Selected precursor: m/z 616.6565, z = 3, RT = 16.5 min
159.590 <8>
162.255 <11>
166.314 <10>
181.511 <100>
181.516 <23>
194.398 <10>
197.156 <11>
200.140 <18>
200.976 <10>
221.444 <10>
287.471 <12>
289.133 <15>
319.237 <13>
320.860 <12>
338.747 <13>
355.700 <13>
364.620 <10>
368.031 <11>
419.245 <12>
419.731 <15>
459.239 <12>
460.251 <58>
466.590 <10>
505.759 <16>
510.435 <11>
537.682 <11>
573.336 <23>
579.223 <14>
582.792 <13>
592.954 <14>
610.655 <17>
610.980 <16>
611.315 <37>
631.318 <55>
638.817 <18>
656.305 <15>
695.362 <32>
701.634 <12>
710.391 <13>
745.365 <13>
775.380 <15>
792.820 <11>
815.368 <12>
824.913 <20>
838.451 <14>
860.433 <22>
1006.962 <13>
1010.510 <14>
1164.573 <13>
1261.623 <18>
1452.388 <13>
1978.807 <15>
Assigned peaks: 200.14 is b2, 289.13 is internal C[Carbamidomethyl]K, 355.70 is y6++, 419.73 is y7++, 459.24 is b4, 460.25 is y4, 505.76 is b9++, 573.34 is y5, 582.79 is y10++, 610.66 is precursor-H2O+++, 610.98 is precursor-NH3+++, 631.32 is y11++, 695.36 is y12++, 710.39 is y6, 775.38 is y13++, 824.91 is y14++, 838.45 is y7, 860.43 is y15++, 1010.51 is b9, 1164.57 is y10, 1261.62 is y11
Possible sequences:
* KAVC[Carbamidomethyl]KPPNDQHLPTSR - high
Intensity explained: 46%; Neutral mass: 1846.948 Da

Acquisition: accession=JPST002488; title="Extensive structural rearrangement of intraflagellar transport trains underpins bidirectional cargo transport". Source organism: Chlamydomonas reinhardtii. Sample conditions: strain: CC-4422 (dhc1b-3, mt+); genotype: dhc1b-3 temperature-sensitive dynein-2 heavy chain mutant; material: cilia; treatment: 34 °C for 10 hours, in situ DSSO cross-linking; medium: Tris-acetate-phosphate (TAP); extract: DSSO cross-linked peptides, size exclusion chromatography fraction; fraction: SEC B12. Enzyme: trypsin. Spectra from Orbitrap Eclipse.